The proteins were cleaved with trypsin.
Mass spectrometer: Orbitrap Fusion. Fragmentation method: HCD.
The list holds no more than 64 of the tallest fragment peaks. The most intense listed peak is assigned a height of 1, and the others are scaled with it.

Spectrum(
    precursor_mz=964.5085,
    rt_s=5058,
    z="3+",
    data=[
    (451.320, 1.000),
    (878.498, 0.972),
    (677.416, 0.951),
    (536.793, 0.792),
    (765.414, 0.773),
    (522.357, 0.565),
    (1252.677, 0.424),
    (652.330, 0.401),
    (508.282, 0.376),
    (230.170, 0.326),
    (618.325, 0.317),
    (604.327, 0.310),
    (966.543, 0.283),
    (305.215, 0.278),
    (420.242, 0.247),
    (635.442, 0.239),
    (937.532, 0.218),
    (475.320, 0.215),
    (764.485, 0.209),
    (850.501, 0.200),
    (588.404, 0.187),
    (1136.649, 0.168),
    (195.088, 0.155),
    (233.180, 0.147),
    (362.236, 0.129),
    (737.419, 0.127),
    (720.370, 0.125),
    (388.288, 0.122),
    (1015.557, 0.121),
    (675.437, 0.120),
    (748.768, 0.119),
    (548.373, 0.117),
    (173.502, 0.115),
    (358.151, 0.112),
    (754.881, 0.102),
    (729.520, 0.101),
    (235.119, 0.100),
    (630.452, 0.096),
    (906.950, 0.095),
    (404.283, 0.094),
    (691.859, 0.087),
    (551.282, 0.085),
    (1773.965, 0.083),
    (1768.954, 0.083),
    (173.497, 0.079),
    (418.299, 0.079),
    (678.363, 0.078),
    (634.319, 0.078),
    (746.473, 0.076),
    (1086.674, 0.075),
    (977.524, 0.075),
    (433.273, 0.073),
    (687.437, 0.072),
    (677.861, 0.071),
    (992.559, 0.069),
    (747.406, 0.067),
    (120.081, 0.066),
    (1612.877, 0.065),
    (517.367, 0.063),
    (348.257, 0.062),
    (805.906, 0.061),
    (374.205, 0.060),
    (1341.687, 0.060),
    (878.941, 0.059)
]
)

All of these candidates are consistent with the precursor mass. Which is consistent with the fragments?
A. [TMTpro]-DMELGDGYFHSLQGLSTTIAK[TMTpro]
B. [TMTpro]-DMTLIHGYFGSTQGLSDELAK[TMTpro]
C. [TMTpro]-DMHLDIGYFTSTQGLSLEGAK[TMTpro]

The answer is B. The number of matched b and y ions is 5 for A, 18 for B and 4 for C.

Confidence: firm, 99%
Annotated peaks: 120.081 -> F immonium, 195.088 -> internal-HG, 305.215 -> tag ion, 358.151 -> internal-HGY, 420.242 -> b1, 451.320 -> y1, 508.282 -> b6^2, 522.357 -> y2, 536.793 -> b7^2, 551.282 -> b2, 618.325 -> b8^2, 634.319 -> b3-H2O, 635.442 -> y3, 652.330 -> b3, 691.859 -> b9^2, 720.370 -> b10^2, 737.419 -> a4, 746.473 -> y4-H2O, 747.406 -> b4-H2O, 754.881 -> b11-H2O^2, 764.485 -> y4, 765.414 -> b4, 850.501 -> a5, 878.498 -> b5, 906.950 -> b14^2, 966.543 -> y6, 1015.557 -> b6, 1136.649 -> y8